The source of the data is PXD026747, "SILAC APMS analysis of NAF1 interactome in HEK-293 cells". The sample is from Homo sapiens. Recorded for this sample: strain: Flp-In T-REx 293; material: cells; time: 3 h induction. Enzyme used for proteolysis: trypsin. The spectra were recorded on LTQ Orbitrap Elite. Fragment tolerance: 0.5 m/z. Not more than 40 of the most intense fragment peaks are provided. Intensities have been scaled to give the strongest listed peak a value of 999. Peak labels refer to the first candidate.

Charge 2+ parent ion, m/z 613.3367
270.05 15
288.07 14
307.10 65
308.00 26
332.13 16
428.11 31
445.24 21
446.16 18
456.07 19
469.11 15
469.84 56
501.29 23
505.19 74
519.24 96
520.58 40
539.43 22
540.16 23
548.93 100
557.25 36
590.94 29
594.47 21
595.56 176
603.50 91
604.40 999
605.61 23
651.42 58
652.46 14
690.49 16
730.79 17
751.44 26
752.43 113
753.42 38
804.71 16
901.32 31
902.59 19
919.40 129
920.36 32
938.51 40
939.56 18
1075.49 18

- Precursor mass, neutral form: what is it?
  1224.659 Da, obtained as 2 × (m/z − 1.00728).

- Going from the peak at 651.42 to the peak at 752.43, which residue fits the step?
  With a residue mass of 101.05, threonine (T) matches the gap of 101.01.

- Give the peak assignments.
  307.10: y3 +GVK(+4); 519.24: y5 +PD; 651.42: y6 +K(+4); 752.43: y7 +T; 938.51: y8 +W; 469.84: y8^2+; 505.19: y9^2+ +A; 548.93: y10^2+ +S; 288.07: b3 +ESA; 919.40: b8; 1075.49: b10 +GV; 501.29: y5-H2O; 270.05: b3-H2O; 557.25: b5-H2O; 901.32: b8-H2O; 604.40: precursor-H2O^2+; 652.46: y6 isotope; 753.42: y7 isotope; 920.36: b8 isotope; 939.56: y8 isotope

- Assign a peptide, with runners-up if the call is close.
  ESAWTK(+4)PDGVK(+4), 99%

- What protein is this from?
  Transcription elongation regulator 1 (TCERG1, O14776), residues 156 to 166.

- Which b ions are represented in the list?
  b3, b8 and b10.